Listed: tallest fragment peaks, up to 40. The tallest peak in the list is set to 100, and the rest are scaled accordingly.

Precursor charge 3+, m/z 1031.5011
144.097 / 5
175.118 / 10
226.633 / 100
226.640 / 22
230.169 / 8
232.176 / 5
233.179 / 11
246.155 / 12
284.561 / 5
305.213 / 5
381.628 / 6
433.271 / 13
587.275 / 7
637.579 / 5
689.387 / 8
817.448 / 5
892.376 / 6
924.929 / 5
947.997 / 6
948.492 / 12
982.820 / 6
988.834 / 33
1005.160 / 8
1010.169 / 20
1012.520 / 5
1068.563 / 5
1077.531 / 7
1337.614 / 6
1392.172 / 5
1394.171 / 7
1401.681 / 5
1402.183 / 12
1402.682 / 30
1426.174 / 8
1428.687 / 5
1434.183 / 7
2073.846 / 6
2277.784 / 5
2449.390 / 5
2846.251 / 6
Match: (+304.21)-QQQQMEQEK(+304.21)QELM(+15.99)ASM(+15.99)EEAR (0.90)
Modifications: a TMTpro tag on the N-terminus, a TMTpro tag on K9, oxidation on M13 and oxidation on M16
Precursor error: -1.8 ppm
From protein: Plectin (Plec, Q9QXS1)
Protein positions: 2682-2701
Neutral mass: 3091.481 Da
Ion assignments:
ion	m/z
y1	175.12
y2	246.16
tag ion	305.21
b1	433.27
y5-64	587.28
b3	689.39
b4	817.45
y8-64	892.38
b10^2	948.00
b5	948.49
prec-64^3	1010.17
b11^2	1012.52
b6	1077.53

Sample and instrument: The material is from Mus musculus. The study examines age-related changes in protein solubility (the insoluble proteome) in mouse tibialis anterior muscle. Soluble and insoluble tissue fractions from mice of different ages were labelled with 18-plex TMT, pooled, and fractionated before LC-MS/MS. Tissue fractions run on short SDS gels, in-gel trypsin digestion, 18-plex TMT labelling, pooled, basic pH reverse-phase HPLC fractionation, nano C18 LC-MS/MS (90 min) on Orbitrap Exploris 480, data-dependent HCD. Recorded for this sample: material: tibialis anterior muscle; fraction: 54. Cleaved with trypsin. Instrument = Orbitrap Exploris 480; fragmentation = HCD.